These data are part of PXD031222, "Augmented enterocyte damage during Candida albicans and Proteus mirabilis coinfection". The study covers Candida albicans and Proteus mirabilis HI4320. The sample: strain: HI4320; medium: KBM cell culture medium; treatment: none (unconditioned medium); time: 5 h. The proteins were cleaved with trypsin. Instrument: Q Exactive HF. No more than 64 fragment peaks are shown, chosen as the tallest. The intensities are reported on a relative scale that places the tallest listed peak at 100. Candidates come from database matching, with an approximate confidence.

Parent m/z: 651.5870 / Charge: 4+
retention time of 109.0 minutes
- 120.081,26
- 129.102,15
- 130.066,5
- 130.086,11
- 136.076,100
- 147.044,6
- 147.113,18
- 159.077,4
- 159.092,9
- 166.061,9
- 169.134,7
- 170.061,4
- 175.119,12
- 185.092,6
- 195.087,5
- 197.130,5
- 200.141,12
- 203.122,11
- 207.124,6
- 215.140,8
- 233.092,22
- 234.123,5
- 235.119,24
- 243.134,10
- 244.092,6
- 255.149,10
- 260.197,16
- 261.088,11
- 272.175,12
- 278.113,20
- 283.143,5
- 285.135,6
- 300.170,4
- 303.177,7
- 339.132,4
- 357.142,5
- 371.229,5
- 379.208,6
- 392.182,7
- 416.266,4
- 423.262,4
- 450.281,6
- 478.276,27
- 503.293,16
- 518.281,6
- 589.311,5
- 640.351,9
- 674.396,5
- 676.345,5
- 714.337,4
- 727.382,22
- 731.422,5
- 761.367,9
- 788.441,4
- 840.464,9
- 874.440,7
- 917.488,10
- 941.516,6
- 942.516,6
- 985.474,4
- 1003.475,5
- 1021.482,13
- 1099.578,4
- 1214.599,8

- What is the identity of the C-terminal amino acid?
  R, that is, arginine.

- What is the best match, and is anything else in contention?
  * IAHGVPVGGELEMVDGTTLSHSIAGR - 99%

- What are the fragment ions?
  y1 175.119; y3 303.177; y4 416.266; y5 503.293; y6 640.351; y7 727.382; y7 3+ 243.134; y8 840.464; y9 941.516; y11 1099.578; y12 1214.599; b4 379.208; b5 478.276; b7 674.396; b8 731.422; b9 788.441; b10 917.488; y14-NH3 2+ 714.337; a5 450.281; internal-GGE 244.092; y9 13C 942.516

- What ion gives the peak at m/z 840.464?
  The identity of the m/z 840.464 peak is y8: the last 8 residues (LSHSIAGR), charge 1+.